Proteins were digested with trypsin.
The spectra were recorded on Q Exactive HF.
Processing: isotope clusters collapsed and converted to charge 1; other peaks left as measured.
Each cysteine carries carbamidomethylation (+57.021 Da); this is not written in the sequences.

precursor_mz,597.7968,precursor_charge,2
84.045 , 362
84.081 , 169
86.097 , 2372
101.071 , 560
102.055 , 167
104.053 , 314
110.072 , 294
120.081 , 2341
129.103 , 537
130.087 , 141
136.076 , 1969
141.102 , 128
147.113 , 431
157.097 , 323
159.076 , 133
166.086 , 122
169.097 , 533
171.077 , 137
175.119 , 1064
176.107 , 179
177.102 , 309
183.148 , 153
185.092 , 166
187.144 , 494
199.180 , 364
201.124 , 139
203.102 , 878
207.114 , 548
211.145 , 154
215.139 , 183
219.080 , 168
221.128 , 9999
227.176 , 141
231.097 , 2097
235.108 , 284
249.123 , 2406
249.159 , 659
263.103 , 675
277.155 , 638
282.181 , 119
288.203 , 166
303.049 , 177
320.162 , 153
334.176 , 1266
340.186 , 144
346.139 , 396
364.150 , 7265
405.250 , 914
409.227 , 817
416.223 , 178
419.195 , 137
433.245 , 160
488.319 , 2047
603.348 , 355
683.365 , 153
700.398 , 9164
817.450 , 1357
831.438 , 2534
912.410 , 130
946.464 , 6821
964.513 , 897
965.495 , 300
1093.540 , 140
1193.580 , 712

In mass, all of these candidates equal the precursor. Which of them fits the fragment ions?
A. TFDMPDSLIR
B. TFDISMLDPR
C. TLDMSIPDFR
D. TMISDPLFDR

A; TFDMPDSLIR.

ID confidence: very strong, 99%
Marked peaks:
| m/z | ion |
|---|---|
| 221.128 | a2 |
| 700.398 | y6 |
| 364.150 | b3 |
| 946.464 | y8 |
| 831.438 | y7 |
| 249.123 | b2 |
| 86.097 | imm L/I |
| 120.081 | imm F |
| 488.319 | y4 |
| 175.119 | y1 |
| 263.103 | internal FD |
| 346.139 | b3-H2O |
| 199.180 | internal LI-CO |
| 603.348 | y5 |
| 104.053 | imm M |
| 235.108 | internal FD-CO |
| 416.223 | y7++ |
| 288.203 | y2 |
| 227.176 | internal LI |
| 1093.540 | y9 |
| 201.124 | internal SL |